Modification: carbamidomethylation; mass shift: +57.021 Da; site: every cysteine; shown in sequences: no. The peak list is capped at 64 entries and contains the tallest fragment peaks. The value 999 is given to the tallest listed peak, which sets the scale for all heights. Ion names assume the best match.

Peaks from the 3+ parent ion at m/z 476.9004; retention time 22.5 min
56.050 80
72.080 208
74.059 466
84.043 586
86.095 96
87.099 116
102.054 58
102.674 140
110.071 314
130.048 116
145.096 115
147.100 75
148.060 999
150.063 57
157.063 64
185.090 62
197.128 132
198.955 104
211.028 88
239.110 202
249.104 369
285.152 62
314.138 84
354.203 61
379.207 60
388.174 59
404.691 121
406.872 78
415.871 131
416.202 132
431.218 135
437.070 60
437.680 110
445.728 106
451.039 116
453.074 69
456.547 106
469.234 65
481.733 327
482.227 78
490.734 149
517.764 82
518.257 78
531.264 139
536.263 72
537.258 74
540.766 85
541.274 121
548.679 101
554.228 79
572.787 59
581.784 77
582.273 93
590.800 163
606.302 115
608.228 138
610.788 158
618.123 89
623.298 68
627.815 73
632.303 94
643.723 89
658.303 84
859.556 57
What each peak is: 148.06: y1 +E; 249.10: y2 +T; 490.73: b9(2+); 590.80: b11(2+) +VT; 130.05: y1-18; 431.22: y4-18; 623.30: b6-18; 481.73: b9-18(2+); 531.26: b10-18(2+); 581.78: b11-18(2+); 632.30: b12-18(2+); 145.10: a2; 72.08: Imm-V; 74.06: Imm-T; 84.04: Imm-E-18; 102.05: Imm-E; 110.07: Imm-H
Possible peptides:
1. ATMVHTHTTVTTE | 90%
Modified residues: none | Formula: C59H97N17O22S | Error: +5.5 ppm | Cleavages seen: 3 of 12 | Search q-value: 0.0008 | Source protein: DUF4399 domain-containing protein (HFX_1494, I3R4P2) | Taxon: Haloferax mediterranei | Measured neutral mass: 1427.679 Da

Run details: The material is from Haloferax mediterranei ATCC 33500. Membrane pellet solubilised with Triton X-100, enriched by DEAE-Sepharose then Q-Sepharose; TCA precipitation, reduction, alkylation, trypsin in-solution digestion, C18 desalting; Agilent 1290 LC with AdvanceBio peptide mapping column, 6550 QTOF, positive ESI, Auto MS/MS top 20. Recorded for this sample: strain: R-4 (ATCC 33500); material: membrane fraction (detergent micelles); genotype: wild type; treatment: anaerobic with 50 mM nitrate (denitrifying); time: 6 days anaerobic incubation; medium: 20% salt water with 0.5% yeast extract; extract: Triton X-100 solubilised membrane proteins; method: reversed-phase peptide LC, positive ESI QTOF, Auto MS/MS. Digestion enzyme: trypsin. The spectra were recorded with CID fragmentation.